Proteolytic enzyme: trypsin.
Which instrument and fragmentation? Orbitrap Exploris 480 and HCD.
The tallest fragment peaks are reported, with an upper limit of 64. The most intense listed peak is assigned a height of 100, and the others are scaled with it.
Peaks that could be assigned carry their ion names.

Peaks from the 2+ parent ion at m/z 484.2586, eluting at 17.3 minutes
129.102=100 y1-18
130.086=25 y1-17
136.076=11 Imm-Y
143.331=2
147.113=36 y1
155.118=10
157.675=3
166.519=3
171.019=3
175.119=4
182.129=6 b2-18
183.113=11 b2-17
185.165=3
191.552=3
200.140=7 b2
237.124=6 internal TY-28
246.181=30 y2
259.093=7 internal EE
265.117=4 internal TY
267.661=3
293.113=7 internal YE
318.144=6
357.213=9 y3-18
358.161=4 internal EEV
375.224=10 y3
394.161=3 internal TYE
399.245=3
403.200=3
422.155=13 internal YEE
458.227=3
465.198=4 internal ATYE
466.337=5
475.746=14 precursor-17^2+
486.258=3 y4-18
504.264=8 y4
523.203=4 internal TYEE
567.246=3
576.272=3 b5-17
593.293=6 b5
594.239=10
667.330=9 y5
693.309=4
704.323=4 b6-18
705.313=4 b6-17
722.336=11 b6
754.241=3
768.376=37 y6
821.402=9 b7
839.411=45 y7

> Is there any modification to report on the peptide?
No reportable modification.

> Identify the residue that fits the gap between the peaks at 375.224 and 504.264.
The peaks are 129.040 apart, matching glutamate (E) with residue mass 129.043.

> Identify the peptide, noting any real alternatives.
KATYEEVK 99%